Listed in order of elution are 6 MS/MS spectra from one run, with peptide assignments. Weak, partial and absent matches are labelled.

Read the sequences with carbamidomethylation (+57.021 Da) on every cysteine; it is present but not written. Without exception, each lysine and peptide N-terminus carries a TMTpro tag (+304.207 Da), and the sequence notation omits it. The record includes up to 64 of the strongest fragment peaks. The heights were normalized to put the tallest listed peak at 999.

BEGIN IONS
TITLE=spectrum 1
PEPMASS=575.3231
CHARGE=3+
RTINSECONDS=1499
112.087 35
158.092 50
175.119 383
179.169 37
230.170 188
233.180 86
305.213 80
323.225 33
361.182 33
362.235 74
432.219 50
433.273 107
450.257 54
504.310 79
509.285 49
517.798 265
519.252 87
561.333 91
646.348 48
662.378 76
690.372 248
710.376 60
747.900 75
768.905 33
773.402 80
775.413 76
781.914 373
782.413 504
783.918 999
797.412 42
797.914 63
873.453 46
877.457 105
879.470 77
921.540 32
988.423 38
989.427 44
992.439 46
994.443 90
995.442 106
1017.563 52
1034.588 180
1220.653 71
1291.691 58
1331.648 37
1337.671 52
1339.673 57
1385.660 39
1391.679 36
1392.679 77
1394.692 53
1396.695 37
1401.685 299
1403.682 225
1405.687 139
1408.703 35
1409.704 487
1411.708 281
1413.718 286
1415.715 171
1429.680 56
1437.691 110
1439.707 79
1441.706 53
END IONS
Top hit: GAAGEP(+15.99)GKAGER, probability 0.90
Elemental formula: C60[13C]14H124N18[15N]4O24
Intensity explained: 26%
Protein's organism: Homo sapiens
Order not fixed by the main ion series: G7-K8, G10-E11
Fragment annotation: 175.12 (y1), 517.80 (y7^2), 690.37 (b5), 1034.59 (y7), 433.27 (b2), 561.33 (b4), 305.21 (cleaved tag), 504.31 (b3), 662.38 (a5), 362.24 (b1), 1220.65 (y9), 1291.69 (y10), 1017.56 (y7-17), 432.22 (y4), 158.09 (y1-17), 509.29 (y7-17^2), 646.35 (y10^2), 112.09 (imm. R-17), 361.18 (y3), 921.54 (y6)

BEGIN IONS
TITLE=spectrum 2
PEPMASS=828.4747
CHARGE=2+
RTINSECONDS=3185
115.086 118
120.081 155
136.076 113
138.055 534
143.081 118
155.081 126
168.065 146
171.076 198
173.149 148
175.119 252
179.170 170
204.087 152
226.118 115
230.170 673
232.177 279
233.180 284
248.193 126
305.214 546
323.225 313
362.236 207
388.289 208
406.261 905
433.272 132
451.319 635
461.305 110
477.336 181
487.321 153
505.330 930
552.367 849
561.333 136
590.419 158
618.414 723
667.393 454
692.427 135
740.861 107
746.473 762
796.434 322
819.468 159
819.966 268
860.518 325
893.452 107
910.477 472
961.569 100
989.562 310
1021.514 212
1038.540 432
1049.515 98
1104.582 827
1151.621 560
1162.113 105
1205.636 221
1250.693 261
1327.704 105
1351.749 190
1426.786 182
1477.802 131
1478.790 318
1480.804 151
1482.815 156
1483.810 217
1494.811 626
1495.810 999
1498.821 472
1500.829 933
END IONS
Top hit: TVLQNEDTK, probability 0.99
Elemental formula: C59[13C]14H124N14[15N]4O24
Intensity explained: 53%
Protein's organism: Homo sapiens
Order not fixed by the main ion series: none
Fragment annotation: 505.33 (b2), 406.26 (b1), 552.37 (y2), 1104.58 (b7), 746.47 (b4), 618.41 (b3), 451.32 (y1), 1151.62 (y7), 305.21 (cleaved tag), 910.48 (y5), 667.39 (y3), 1038.54 (y6), 860.52 (b5), 796.43 (y4), 989.56 (b6), 819.97 (precursor-17^2), 1250.69 (y8), 1205.64 (b8), 1021.51 (y6-17), 477.34 (a2), 819.47 (precursor-18^2), 590.42 (a3), 487.32 (b2-18), 893.45 (y5-17), 961.57 (a6)

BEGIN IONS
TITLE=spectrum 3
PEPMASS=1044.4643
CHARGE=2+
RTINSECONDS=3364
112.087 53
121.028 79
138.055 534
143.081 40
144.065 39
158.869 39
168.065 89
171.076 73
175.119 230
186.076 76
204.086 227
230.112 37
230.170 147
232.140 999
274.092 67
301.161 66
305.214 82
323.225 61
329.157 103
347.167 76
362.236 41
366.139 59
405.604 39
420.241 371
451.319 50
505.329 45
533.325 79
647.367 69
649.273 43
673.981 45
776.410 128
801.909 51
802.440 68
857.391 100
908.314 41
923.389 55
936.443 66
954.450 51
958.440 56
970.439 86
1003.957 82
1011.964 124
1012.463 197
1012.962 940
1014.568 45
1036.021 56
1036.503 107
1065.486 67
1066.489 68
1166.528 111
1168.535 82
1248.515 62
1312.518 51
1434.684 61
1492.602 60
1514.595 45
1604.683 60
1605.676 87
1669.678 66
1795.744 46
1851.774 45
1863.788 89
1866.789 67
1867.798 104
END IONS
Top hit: DINECETPGICM(+15.99)N(+0.98)GR as its M+1 isotope, probability 0.90
Elemental formula: C76[13C]7H136N22[15N]2O32S3
Intensity explained: 41%
Protein's organism: Homo sapiens
Order not fixed by the main ion series: P8-M12
Fragment annotation: 232.14 (y2), 420.24 (b1), 175.12 (y1), 1012.46 (precursor-64^2 isotope), 776.41 (b4), 1011.96 (precursor-64^2), 1166.53 (b7), 329.16 (y3-18), 857.39 (y8-64), 305.21 (cleaved tag), 533.33 (b2), 347.17 (y3), 647.37 (b3), 1066.49 (b6 isotope), 1065.49 (b6), 936.44 (b5), 958.44 (y9-64), 112.09 (imm. R-17), 505.33 (a2)

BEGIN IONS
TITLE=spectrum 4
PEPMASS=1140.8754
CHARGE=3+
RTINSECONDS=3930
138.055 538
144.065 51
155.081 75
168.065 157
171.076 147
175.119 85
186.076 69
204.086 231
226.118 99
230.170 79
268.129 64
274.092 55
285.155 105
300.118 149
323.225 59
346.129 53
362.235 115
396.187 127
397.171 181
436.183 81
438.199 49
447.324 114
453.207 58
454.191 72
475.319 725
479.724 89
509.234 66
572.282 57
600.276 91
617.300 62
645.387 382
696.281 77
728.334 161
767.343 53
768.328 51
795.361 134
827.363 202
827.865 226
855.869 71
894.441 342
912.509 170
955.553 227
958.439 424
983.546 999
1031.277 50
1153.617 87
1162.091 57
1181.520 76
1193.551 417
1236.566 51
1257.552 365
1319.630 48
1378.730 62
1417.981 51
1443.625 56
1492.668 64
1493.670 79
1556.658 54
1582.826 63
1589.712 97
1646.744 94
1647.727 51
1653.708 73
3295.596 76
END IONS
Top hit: GLP(+15.99)GPP(+15.99)GAP(+15.99)GPQGFQGPP(+15.99)GEP(+15.99)GEP(+15.99)GASGPM(+15.99)GPR, probability 0.25 / other, probability 0.75
Fragment annotation: 983.55 (b8), 475.32 (b2), 958.44 (y10), 1193.55 (y13-64), 645.39 (b4), 1257.55 (y13), 894.44 (y10-64), 955.55 (a8), 827.87 (y17^2 isotope), 827.36 (y17^2), 397.17 (internal PP(+15.99)GE), 912.51 (b7), 300.12 (internal P(+15.99)GE), 171.08 (internal P(+15.99)G), 795.36 (y17-64^2), 396.19 (internal P(+15.99)GPQ), 362.24 (b1), 447.32 (a2), 226.12 (internal PQ), 1589.71 (y17-64), 1646.74 (y18-64), 600.28 (internal P(+15.99)GPQGF), 479.72 (y10^2), 1153.62 (b10), 175.12 (y1), 1493.67 (y16-64 isotope), 155.08 (internal GP), 1653.71 (y17), 855.87 (y18^2), 509.23 (internal P(+15.99)GPP(+15.99)GA), 1492.67 (y16-64), 268.13 (internal P(+15.99)GP), 1582.83 (b14), 1378.73 (b12), 453.21 (internal P(+15.99)GPQG), 1443.63 (y15), 1556.66 (y16), 438.20 (internal P(+15.99)GPP(+15.99)G)

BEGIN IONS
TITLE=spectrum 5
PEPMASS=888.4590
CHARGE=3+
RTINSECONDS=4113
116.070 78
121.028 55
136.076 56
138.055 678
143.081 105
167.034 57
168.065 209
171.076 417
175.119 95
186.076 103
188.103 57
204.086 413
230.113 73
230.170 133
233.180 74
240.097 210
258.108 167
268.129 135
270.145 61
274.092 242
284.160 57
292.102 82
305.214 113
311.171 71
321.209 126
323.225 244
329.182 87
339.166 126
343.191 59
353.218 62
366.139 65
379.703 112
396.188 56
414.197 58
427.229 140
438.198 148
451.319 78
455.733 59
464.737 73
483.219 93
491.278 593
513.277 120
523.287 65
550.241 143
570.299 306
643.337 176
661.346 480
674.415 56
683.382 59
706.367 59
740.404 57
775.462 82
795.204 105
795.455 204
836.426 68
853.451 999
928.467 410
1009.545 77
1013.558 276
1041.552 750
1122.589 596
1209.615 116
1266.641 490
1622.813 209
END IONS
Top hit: GEP(+15.99)GPP(+15.99)GLP(+15.99)GSVGSP(+15.99)GVP(+15.99)GIGPP(+15.99)GAR, probability 0.70 / other, probability 0.30
Fragment annotation: 853.45 (y9), 1041.55 (b8), 1122.59 (y12), 491.28 (b2), 1266.64 (y14), 661.35 (b4), 171.08 (internal P(+15.99)G), 928.47 (b7), 570.30 (y6), 1013.56 (a8), 240.10 (internal P(+15.99)GS-18), 1622.81 (y18), 643.34 (b4-18), 258.11 (internal P(+15.99)GS), 438.20 (internal P(+15.99)GPP(+15.99)G), 427.23 (y9^2), 268.13 (internal P(+15.99)GP), 339.17 (internal PP(+15.99)GA), 513.28 (y5), 1209.62 (y13), 305.21 (cleaved tag), 143.08 (internal P(+15.99)G-28), 175.12 (y1), 1009.55 (y11), 836.43 (y9-17), 270.15 (internal P(+15.99)GV), 683.38 (y7), 414.20 (internal P(+15.99)GSVG), 284.16 (internal P(+15.99)GL), 740.40 (y8)

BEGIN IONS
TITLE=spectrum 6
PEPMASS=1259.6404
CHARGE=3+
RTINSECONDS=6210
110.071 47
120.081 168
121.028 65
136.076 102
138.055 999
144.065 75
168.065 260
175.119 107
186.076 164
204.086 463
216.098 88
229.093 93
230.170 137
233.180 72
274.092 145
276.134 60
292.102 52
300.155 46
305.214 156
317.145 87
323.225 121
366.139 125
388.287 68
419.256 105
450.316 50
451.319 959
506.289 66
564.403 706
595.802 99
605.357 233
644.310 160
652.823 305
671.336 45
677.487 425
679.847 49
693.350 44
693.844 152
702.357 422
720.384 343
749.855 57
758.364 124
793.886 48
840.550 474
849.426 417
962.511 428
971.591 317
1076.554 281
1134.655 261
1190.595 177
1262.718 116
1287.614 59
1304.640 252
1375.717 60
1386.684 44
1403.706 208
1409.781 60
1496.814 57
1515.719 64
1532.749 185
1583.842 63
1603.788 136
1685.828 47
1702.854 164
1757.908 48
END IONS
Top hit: NSVDELNNNVEAVSQTSSSSFQYMYLLK as its M+1 isotope, probability 0.99
Elemental formula: C152[13C]14H261N37[15N]4O56S
Intensity explained: 63%
Protein's organism: Homo sapiens
Order not fixed by the main ion series: S14-T16
Fragment annotation: 451.32 (y1), 564.40 (y2), 840.55 (y4), 962.51 (b6), 677.49 (y3), 849.43 (b5), 720.38 (b4), 971.59 (y5), 1076.55 (b7), 1134.66 (y6), 1304.64 (b9), 605.36 (b3), 1403.71 (b10), 1532.75 (b11), 1190.60 (b8), 120.08 (imm. F), 1702.85 (b13), 305.21 (cleaved tag), 1603.79 (b12), 1262.72 (y7), 419.26 (b1), 136.08 (imm. Y), 229.09 (internal NN), 216.10 (internal SQ), 317.15 (internal SQT), 506.29 (b2), 1515.72 (b11-17), 1583.84 (y10), 1375.72 (a10), 1409.78 (y8), 276.13 (internal FQ), 1287.61 (b9-17), 1496.81 (y9), 1757.91 (y12), 1685.83 (b13-17), 300.16 (internal VEA), 1386.68 (b10-17)

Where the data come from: Sample source (organism): Homo sapiens. Cleavage enzyme: trypsin. Fragmentation by HCD; spectra measured on Orbitrap Exploris 480.